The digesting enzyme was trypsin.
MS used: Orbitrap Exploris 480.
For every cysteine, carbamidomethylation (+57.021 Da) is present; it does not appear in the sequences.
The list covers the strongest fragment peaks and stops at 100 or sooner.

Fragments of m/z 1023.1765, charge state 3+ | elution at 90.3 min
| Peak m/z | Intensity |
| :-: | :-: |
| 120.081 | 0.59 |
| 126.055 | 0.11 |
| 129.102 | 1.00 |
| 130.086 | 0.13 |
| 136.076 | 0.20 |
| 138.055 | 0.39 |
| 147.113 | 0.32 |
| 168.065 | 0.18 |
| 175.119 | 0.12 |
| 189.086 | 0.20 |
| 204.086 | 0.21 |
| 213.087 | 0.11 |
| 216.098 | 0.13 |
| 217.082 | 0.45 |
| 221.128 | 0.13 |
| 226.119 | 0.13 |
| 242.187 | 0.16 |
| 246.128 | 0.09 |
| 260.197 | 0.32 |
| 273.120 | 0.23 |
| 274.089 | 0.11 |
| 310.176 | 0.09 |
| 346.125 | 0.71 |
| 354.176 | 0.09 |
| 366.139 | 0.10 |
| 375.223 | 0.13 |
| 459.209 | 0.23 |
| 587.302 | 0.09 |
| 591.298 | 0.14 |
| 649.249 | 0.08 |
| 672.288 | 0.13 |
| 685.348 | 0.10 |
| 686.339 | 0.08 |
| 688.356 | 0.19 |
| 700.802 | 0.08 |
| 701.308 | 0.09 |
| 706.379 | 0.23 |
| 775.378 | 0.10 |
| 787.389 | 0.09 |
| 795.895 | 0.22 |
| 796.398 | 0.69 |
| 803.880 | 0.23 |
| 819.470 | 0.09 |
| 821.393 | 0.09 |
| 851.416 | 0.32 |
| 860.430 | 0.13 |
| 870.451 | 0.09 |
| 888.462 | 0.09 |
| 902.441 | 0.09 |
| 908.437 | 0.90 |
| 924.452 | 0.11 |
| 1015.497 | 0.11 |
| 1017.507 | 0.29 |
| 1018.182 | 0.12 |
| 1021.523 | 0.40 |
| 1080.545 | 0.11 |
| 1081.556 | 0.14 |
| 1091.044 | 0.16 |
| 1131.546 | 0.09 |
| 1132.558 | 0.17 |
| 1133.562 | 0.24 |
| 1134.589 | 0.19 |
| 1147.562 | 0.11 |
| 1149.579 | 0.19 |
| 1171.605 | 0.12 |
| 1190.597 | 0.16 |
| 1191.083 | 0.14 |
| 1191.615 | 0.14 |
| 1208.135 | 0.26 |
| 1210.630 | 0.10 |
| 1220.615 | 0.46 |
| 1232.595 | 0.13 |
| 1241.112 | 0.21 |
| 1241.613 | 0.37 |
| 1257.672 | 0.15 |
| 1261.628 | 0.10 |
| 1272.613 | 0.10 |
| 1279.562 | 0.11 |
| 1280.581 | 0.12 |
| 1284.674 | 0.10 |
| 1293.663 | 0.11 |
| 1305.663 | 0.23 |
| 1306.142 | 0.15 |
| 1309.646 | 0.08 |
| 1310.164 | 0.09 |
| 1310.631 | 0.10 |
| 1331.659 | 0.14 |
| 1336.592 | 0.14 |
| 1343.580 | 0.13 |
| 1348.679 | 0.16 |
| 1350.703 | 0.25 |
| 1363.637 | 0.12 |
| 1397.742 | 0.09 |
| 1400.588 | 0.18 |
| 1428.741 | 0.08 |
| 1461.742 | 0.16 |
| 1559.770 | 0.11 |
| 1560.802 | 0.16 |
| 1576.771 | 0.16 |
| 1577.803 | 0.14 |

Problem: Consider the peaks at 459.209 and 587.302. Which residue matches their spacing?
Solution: The peaks are 128.093 apart, matching lysine (K) with residue mass 128.095.

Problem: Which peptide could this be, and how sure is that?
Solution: SEELKTSLEQSMKDLQAQLGPYTDDLK - almost certain, 99%

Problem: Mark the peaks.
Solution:
- y1-H2O, 129.102
- y8, 908.437
- b3, 346.125
- y11, 1220.615
- b2, 217.082
- y9, 1021.523
- y22++ 13C, 1241.613
- y7, 851.416
- y2, 260.197
- y1, 147.113
- b9, 1017.507
- y10-NH3 13C, 1133.562
- b4, 459.209
- b14++, 803.880
- y22++, 1241.112
- immonium Y, 136.076
- a2, 189.086
- b6, 688.356
- y10, 1149.579
- y10-NH3, 1132.558
- y12, 1348.679
- y13, 1461.742
- y21++, 1190.597
- y2-H2O, 242.187
- y14, 1576.771
- y12-NH3, 1331.659
- y5, 591.298
- internal QS, 216.098
- y1-NH3, 130.086
- b11, 1232.595
- y3, 375.223
- b15++, 860.430
- b12, 1363.637
- y14-NH3, 1559.770
- b18-NH3++, 1015.497
- b16++, 924.452
- b19++, 1080.545
- b7, 775.378
- b8, 888.462
- b8-H2O, 870.451
- b5, 587.302